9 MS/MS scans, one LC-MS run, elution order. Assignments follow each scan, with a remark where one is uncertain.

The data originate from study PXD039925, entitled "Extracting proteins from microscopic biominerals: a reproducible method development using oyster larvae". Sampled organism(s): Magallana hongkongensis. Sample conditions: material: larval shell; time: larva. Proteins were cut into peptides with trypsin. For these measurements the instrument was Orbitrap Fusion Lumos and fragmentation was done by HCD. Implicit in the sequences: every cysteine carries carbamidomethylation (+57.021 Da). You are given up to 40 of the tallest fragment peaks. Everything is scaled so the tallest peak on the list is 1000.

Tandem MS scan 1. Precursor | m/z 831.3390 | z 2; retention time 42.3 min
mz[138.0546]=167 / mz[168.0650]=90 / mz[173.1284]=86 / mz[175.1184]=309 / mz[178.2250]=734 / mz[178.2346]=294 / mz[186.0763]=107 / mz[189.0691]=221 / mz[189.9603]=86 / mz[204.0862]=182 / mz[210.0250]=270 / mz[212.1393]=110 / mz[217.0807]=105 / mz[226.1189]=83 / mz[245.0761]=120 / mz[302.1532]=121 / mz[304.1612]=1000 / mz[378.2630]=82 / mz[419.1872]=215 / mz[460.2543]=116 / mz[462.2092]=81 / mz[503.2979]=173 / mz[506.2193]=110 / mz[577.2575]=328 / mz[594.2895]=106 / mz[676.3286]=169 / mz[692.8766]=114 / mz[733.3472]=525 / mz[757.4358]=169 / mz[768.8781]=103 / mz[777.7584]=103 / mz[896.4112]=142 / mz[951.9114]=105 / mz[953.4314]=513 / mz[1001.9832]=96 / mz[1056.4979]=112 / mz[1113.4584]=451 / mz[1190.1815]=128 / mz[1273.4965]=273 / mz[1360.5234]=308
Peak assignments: [(175.1184, "y1 +R"), (304.1612, "y2 +E"), (419.1872, "y3 +N[+0.9840]"), (506.2193, "y4 +S"), (577.2575, "y5 +A"), (676.3286, "y6 +V"), (733.3472, "y7 +G"), (896.4112, "y8 +Y"), (953.4314, "y9 +G"), (1113.4584, "y10 +C"), (1273.4965, "y11 +C"), (1360.5234, "y12 +S"), (189.0691, "b2 +MG"), (302.1532, "b3 +L"), (217.0807, "internal-N[+0.9840]E-CO"), (245.0761, "internal-N[+0.9840]E")]
Call: MGLSCCGYGVASN[+0.9840]ER
Reliability: 99%
Calculated mass: 1660.6644 Da

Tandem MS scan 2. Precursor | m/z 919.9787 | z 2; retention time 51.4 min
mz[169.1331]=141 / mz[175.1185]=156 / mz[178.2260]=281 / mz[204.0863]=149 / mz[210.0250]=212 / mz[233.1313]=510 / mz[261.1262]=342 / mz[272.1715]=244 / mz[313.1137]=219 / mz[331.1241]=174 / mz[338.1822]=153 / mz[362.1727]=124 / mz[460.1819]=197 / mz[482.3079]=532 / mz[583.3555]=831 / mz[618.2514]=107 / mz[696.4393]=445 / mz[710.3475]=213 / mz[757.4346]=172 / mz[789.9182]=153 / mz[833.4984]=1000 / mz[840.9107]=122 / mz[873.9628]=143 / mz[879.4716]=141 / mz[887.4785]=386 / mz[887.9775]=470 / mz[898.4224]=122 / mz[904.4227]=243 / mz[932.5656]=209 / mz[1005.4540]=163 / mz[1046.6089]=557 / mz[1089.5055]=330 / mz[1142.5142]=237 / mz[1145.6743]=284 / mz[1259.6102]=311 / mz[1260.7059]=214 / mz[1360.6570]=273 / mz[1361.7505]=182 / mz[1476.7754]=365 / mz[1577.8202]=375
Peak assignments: [(175.1185, "y1 +R"), (272.1715, "y2 +P"), (482.3079, "y4 +PL"), (583.3555, "y5 +T"), (696.4393, "y6 +I"), (833.4984, "y7 +H"), (932.5656, "y8 +V"), (1046.6089, "y9 +N"), (1145.6743, "y10 +V"), (1260.7059, "y11 +D"), (1361.7505, "y12 +T"), (1476.7754, "y13 +N[+0.9840]"), (1577.8202, "y14 +T"), (261.1262, "b2 +M[+15.9949]L"), (362.1727, "b3 +T"), (1005.4540, "b9"), (1142.5142, "b10 +H"), (233.1313, "a2"), (887.4785, "p-CH4SO 2+"), (887.9775, "p-CH4SO 2+ iso1")]
Call: M[+15.9949]LTN[+0.9840]TDVNVHITPLPR with an M+1 precursor
Reliability: 90%
Calculated mass: 1836.9404 Da

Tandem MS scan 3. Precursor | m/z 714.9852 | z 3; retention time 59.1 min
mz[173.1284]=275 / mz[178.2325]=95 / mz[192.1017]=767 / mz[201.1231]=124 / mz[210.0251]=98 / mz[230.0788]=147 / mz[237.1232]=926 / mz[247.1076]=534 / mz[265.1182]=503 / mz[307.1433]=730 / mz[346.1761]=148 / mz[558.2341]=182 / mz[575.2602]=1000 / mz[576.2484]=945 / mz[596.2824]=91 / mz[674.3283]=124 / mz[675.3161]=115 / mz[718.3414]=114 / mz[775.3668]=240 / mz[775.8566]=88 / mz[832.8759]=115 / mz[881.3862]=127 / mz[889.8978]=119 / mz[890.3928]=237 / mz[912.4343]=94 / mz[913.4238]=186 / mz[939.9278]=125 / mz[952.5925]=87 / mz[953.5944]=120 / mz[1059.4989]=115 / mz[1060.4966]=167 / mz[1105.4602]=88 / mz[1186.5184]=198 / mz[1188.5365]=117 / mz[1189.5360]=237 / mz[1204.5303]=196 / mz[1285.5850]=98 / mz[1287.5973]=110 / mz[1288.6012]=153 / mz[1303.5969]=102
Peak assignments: [(307.1433, "y2 +CK"), (576.2484, "y5 +PGN[+0.9840]"), (675.3161, "y6 +V"), (913.4238, "y8 +HT"), (1060.4966, "y9 +F"), (1189.5360, "y10 +E"), (1288.6012, "y11 +V"), (718.3414, "y12 2+ +F"), (775.3668, "y13 2+ +N"), (890.3928, "y15 2+ +DN[+0.9840]"), (939.9278, "y16 2+ +V"), (265.1182, "b2 +YT"), (832.8759, "b14 2+"), (881.3862, "y15-H2O 2+"), (247.1076, "b2-H2O"), (346.1761, "b3-H2O"), (775.8566, "b13-NH3 2+"), (237.1232, "a2"), (173.1284, "internal-TV-CO"), (201.1231, "internal-TV"), (230.0788, "internal-N[+0.9840]N")]
Call: YTVDN[+0.9840]NFVEFHTVPGN[+0.9840]CK
Reliability: 50%
Other possibilities: YTVDNN[+0.9840]FVEFHTVPGN[+0.9840]CK (45%)

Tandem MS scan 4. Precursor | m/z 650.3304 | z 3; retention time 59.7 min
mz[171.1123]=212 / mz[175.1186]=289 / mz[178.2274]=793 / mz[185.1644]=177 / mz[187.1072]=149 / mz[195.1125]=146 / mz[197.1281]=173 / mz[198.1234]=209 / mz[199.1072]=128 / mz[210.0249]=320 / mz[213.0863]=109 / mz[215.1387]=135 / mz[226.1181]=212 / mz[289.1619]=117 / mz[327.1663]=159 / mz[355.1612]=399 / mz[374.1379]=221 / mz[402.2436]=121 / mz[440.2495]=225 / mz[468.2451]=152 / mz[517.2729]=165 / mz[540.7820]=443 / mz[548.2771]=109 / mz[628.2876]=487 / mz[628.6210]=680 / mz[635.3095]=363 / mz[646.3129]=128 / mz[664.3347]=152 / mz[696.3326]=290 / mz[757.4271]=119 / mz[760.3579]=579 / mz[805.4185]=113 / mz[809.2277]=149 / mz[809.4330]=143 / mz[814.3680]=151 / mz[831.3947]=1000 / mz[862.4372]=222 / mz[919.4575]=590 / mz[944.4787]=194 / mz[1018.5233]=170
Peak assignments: [(175.1186, "y1 +R"), (548.2771, "y5"), (635.3095, "y6 +S"), (805.4185, "y8 +GL"), (862.4372, "y9 +G"), (919.4575, "y10 +G"), (1018.5233, "y11 +V"), (696.3326, "y14 2+ +PEM[+15.9949]"), (171.1123, "b2 +GI"), (664.3347, "y14-CH4SO 2+"), (831.3947, "y17-NH3 2+"), (374.1379, "internal-PEM[+15.9949]")]
Call: GIVSSIPEM[+15.9949]VGGGLSSTNAR with an M+1 precursor
Reliability: 90%
Calculated mass: 1946.9731 Da

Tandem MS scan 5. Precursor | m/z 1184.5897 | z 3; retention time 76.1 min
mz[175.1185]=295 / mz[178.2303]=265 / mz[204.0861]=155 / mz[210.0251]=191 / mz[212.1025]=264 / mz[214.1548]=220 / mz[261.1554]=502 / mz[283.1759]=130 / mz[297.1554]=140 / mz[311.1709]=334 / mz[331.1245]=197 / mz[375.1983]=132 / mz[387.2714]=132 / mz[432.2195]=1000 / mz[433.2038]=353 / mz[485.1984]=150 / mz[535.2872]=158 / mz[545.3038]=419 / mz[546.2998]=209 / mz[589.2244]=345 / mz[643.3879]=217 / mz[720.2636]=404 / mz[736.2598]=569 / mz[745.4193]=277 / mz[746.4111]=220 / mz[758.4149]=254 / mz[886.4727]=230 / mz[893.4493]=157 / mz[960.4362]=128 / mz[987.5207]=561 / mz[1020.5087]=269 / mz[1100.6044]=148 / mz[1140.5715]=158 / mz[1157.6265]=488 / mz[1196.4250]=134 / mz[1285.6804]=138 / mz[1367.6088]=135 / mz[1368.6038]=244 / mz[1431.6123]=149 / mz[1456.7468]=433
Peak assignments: [(175.1185, "y1 +R"), (387.2714, "y3 +LV"), (643.3879, "y5 +QQ"), (758.4149, "y6 +D"), (886.4727, "y7 +Q"), (987.5207, "y8 +T"), (1100.6044, "y9 +L"), (1157.6265, "y10 +G"), (1285.6804, "y11 +Q"), (1456.7468, "y13 +GN"), (1140.5715, "b11"), (535.2872, "b5-H2O"), (214.1548, "a2"), (297.1554, "internal-PAQ")]
Call: QIPN[+0.9840]VPAQSGFQETPIGNDVGNQGLTQDQQLVR with an M+2 precursor
Reliability: 55%
Other possibilities: QIPNVPAQSGFQETPIGN[+0.9840]DVGNQGLTQDQQLVR with an M+2 precursor (10%); QIPNVPAQ[+0.9840]SGFQETPIGNDVGNQGLTQDQQLVR with an M+2 precursor (10%); Q[+0.9840]IPNVPAQSGFQETPIGNDVGNQGLTQDQQLVR with an M+2 precursor (10%)

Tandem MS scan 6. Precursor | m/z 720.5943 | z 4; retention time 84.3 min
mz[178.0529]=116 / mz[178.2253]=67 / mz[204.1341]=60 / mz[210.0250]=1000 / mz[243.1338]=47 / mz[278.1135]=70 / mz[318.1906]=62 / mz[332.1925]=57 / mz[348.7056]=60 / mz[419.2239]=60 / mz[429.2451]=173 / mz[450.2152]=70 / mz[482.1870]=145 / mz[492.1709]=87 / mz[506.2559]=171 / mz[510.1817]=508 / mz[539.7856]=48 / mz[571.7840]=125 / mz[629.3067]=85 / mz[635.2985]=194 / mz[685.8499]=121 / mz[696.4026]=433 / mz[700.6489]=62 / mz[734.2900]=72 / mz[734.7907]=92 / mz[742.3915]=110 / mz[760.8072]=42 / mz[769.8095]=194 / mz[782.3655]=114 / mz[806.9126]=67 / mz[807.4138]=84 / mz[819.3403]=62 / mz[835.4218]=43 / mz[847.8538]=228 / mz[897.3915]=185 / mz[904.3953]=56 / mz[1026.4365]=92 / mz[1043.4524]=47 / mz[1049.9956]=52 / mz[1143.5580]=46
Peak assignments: [(332.1925, "y3 +GQK"), (429.2451, "y4 +P"), (696.4026, "y7 +PGL"), (348.7056, "y7 2+"), (734.2900, "b13 2+"), (769.8095, "b14 2+ +A"), (819.3403, "b15 2+ +V"), (847.8538, "b16 2+ +G"), (904.3953, "b17 2+ +L"), (760.8072, "b14-H2O 2+"), (734.7907, "b13 2+ iso1")]
Call: NN[+0.9840]GHSPHFETESEAVGLYNVPGLPGQK
Reliability: 70%
Other possibilities: N[+0.9840]NGHSPHFETESEAVGLYNVPGLPGQK (15%)

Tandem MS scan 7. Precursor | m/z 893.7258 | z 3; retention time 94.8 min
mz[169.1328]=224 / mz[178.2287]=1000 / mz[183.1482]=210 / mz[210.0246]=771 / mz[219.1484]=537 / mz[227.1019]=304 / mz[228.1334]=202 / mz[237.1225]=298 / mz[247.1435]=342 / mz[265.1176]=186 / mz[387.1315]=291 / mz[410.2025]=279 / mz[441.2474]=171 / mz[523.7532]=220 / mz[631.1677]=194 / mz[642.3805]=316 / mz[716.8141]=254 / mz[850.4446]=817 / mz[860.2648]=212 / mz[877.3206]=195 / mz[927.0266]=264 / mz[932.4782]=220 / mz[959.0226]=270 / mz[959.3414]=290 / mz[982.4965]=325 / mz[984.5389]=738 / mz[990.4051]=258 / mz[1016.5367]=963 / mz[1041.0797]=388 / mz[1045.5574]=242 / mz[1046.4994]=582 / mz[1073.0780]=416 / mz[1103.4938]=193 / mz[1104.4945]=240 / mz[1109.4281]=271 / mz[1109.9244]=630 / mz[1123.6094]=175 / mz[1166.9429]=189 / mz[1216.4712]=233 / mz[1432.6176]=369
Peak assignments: [(642.3805, "y6"), (1046.4994, "y9 +PM[+15.9949]C"), (523.7532, "y9 2+"), (1432.6176, "y12 +PEC"), (716.8141, "y12 2+"), (265.1176, "b2 +TY"), (982.4965, "y9-CH4SO"), (237.1225, "a2")]
Call: TYTPETFFVCPECPM[+15.9949]CPGDILK with an M+1 precursor
Reliability: 60%

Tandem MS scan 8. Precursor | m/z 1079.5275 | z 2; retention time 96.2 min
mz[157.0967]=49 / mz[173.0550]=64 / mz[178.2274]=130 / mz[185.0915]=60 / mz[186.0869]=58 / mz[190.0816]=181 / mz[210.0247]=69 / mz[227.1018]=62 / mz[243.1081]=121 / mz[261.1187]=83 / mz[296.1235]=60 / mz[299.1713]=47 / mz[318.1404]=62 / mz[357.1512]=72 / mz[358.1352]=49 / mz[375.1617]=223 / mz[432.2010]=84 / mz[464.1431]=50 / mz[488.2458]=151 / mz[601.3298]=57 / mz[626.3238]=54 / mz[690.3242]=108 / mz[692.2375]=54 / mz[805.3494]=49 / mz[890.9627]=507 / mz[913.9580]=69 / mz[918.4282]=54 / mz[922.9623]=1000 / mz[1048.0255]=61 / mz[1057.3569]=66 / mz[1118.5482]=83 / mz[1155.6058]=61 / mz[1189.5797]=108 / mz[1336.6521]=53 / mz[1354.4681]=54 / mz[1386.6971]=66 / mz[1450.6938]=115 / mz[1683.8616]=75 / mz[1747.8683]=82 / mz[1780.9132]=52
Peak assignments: [(690.3242, "y6"), (805.3494, "y7 +D"), (918.4282, "y8 +L"), (1118.5482, "y10 +SL"), (1189.5797, "y11 +A"), (1336.6521, "y12 +F"), (1450.6938, "y13 +N"), (1747.8683, "y16 +PSL"), (922.9623, "y17 2+ +P"), (185.0915, "b2 +SP"), (626.3238, "y6-CH4SO"), (1386.6971, "y13-CH4SO"), (1683.8616, "y16-CH4SO"), (1780.9132, "y17-CH4SO"), (890.9627, "y17-CH4SO 2+"), (913.9580, "y17-H2O 2+"), (296.1235, "b3-H2O"), (157.0967, "a2"), (227.1018, "internal-PQ[+0.9840]")]
Call: SPQ[+0.9840]PPSLNFASLLDSM[+15.9949]SPPR
Reliability: 95%
Calculated mass: 2157.0412 Da

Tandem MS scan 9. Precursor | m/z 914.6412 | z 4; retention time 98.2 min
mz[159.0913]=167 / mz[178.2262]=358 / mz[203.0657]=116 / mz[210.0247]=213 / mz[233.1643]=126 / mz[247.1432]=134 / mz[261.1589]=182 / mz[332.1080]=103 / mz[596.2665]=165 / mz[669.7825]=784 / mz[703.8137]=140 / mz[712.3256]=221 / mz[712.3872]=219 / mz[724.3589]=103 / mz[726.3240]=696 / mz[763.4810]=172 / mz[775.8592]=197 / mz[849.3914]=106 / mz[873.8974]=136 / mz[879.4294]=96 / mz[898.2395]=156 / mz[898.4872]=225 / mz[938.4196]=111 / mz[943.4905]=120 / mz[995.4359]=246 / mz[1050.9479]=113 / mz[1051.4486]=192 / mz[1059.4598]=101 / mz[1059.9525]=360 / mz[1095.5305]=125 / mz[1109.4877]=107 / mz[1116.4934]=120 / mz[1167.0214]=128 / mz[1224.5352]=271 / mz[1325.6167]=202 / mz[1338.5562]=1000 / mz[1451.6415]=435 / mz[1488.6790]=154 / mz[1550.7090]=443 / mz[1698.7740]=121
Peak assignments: [(596.2665, "y4"), (724.3589, "y5 +K"), (1095.5305, "y8 +EEL"), (1325.6167, "y10 +TE"), (1488.6790, "y11 +Y"), (873.8974, "y13 2+ +EQ[+0.9840]"), (938.4196, "y14 2+ +E"), (995.4359, "y15 2+ +N"), (1059.9525, "y16 2+ +E"), (1116.4934, "y17 2+ +L"), (1167.0214, "y18 2+ +T"), (1224.5352, "y19 2+ +D"), (203.0657, "b2 +SD"), (332.1080, "b3 +E"), (1050.9479, "y16-H2O 2+"), (1051.4486, "y16-NH3 2+"), (159.0913, "imm(W)")]
Call: SDEFNKDEGWDTLENEEQ[+0.9840]YTEEELKEYER
Reliability: 75%
Other possibilities: SDEFNKDEGWDTLEN[+0.9840]EEQYTEEELKEYER (20%)